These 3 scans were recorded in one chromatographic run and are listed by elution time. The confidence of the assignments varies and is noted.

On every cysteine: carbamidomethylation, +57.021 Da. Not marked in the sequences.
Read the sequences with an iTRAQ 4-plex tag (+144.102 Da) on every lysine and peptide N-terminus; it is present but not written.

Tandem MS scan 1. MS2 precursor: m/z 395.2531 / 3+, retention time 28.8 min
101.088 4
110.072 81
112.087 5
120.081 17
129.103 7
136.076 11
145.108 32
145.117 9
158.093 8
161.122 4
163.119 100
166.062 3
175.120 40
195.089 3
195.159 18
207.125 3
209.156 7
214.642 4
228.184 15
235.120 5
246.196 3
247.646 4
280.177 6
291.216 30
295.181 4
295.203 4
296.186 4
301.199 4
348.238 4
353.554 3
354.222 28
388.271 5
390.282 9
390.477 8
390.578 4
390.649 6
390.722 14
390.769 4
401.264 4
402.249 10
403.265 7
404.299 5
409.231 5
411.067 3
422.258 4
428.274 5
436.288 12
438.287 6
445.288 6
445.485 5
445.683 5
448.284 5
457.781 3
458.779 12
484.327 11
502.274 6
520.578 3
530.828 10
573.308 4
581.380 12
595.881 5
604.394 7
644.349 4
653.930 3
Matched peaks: no assignments
Shortlist: unassigned

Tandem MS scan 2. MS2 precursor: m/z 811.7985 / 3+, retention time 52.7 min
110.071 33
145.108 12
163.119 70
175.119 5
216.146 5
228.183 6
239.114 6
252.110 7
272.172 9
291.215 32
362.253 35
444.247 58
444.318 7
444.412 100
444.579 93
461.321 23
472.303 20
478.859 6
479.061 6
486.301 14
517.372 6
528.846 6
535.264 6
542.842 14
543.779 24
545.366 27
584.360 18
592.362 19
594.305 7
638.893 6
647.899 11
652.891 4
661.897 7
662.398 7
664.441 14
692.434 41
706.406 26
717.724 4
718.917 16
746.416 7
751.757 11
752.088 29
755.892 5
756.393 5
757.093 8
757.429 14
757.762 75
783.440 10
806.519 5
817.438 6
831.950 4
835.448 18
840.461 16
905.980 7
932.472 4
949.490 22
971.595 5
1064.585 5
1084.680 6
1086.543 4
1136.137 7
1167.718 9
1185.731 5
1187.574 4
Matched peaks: no assignments
Shortlist: none found

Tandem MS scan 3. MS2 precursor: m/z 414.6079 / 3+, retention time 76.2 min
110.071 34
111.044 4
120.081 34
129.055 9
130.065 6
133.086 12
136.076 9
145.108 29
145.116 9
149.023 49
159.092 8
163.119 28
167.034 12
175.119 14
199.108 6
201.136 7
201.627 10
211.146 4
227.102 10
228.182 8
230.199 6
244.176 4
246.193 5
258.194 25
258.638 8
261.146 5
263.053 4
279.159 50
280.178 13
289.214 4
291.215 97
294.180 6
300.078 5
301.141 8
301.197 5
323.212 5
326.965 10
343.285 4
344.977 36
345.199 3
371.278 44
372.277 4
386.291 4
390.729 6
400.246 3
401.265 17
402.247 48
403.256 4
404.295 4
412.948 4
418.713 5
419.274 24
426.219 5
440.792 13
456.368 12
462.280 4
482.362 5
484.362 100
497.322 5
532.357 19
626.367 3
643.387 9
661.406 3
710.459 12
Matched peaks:
291.215 y1 +K
419.274 y2 +Q
532.357 y3 +I
661.406 y4 +E
258.194 b1 +I
371.278 b2 +I
484.362 b3 +I
710.459 b5 +PE
401.265 y2-18
402.247 y2-17
201.627 y2-17^2
643.387 y4-18
230.199 a1
343.285 a2
456.368 a3
199.108 internal PE-28
211.146 internal IP
227.102 internal PE
Shortlist: {"IIIPEIQK": "very likely, 95%"}
Modifications: only the fixed ones | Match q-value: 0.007 | Source protein: Exportin-2 (CSE1L, P55060) | Stretches of unproven order: none

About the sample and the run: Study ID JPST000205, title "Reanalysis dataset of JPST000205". Species sampled: Homo sapiens. Experimental condition: strain: HCT116; material: cells; health: colorectal cancer; itraq mix: metastatic clone (116, 117) vs non-metastatic parent clone (114, 115). The proteins underwent trypsin digestion. The instrument was LTQ Orbitrap Velos.